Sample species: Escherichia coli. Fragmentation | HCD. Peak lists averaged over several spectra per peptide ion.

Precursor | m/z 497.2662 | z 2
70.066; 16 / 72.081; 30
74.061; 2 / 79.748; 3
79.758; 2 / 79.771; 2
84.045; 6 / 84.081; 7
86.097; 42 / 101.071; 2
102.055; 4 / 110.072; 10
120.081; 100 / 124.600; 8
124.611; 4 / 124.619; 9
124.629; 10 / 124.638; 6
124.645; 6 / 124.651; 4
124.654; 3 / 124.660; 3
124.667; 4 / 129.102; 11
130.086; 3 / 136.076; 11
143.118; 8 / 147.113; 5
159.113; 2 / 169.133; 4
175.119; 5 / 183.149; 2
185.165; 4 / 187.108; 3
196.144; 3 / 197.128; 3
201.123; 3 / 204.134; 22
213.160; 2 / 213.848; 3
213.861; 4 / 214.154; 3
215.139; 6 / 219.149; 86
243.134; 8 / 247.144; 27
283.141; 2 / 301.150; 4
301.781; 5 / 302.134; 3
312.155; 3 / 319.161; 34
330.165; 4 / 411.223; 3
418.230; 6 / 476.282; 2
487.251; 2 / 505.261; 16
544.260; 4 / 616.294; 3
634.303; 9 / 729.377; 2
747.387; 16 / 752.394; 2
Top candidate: FVLESVN[Deamidated]GK
Match confidence: very strong, 99%
Modifications: deamidation on N7; Molecular formula: C45H72N10O15; Bond coverage: 7 of 8; Species: Escherichia coli
Assigned peaks:
immonium V 72.08
immonium E-H2O 84.05
immonium K-NH3 84.08
immonium L/I 86.10
immonium E 102.06
immonium F 120.08
y1-H2O+ 129.10
y1-NH3+ 130.09
y1+ 147.11
internal VL-CO 185.17
y2-NH3+ 187.11
y2+ 204.13
internal VL 213.16
internal LE-CO 215.14
a2+ 219.15
internal LE 243.13
b2+ 247.14
y3-H2O+ 301.15
y3-NH3+ 302.13
internal LES-H2O 312.16
y3+ 319.16
internal LES 330.17
y4+ 418.23
y5-H2O+ 487.25
y5+ 505.26
y6-H2O+ 616.29
y6+ 634.30
y7-H2O+ 729.38
y7+ 747.39